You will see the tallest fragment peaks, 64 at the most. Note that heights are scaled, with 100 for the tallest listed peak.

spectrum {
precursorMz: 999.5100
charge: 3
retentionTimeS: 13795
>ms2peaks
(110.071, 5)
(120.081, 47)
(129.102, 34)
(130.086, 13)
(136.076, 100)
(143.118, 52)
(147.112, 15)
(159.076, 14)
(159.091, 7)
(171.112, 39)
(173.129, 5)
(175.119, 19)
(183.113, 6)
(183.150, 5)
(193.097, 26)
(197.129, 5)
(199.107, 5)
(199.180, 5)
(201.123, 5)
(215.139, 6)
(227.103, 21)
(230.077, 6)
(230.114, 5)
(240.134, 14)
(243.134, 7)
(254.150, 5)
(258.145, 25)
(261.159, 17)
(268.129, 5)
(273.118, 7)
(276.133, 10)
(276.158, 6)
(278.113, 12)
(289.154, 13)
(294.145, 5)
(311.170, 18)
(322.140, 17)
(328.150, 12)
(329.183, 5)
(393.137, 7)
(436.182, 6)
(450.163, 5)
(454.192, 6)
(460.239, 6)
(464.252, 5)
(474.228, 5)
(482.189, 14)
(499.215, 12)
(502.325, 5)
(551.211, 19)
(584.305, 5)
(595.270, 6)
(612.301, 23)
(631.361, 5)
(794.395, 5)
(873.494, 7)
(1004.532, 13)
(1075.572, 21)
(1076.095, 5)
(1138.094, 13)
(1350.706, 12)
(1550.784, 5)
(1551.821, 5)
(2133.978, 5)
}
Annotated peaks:
147.112	y_1 +K
276.158	y_2 +E
502.325	y_4 +LI
631.361	y_5 +E
873.494	y_7 +NK
1004.532	y_8 +M
1075.572	y_9 +A
1350.706	y_11 +FQ
1138.094	y_20++
171.112	b_2 +AV
329.183	b_4 +TG
129.102	y_1-H2O
130.086	y_1-NH3
258.145	y_2-H2O
254.150	b_3-H2O
311.170	b_4-H2O
474.228	b_5-H2O
143.118	a_2
159.076	internal-TG
173.129	internal-VT-CO
183.113	internal-VT-H2O
199.107	internal-PE-CO
201.123	internal-VT
215.139	internal-EL-CO
227.103	internal-PE
230.077	internal-ND
243.134	internal-EL
261.159	internal-LF
273.118	internal-TGN
276.133	internal-FQ
278.113	internal-YN
322.140	internal-TGY
328.150	internal-PET
393.137	internal-YND
436.182	internal-TGYN
450.163	internal-GYND
499.215	internal-PETGN
612.301	internal-PETGNI
120.081	immonium F
136.076	immonium Y
Likeliest peptide: AVTGYNDPETGNIISLFQAMNKELIEK with an M+1 precursor - strong, 90%
PTMs: none | Monoisotopic mass: 2994.5008 Da | Share of listed intensity explained: 76% | Bond coverage: 11 of 26 | Species: Homo sapiens | Precursor neutral mass: 2995.508 Da (M+1 peak) | Residues whose order the peaks leave open: A1-V2, T3-G4, Y5-D7, P8-L16, F17-Q18, N21-K22

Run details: This sample is of Homo sapiens origin. Recorded for this sample: material: fibroblast cells; treatment: interleukin 1-beta; extract: nuclear protein fraction; method: data-dependent LC-MS/MS, Q Exactive, label-free. Cleaved with trypsin. MS2 fragmentation method: HCD.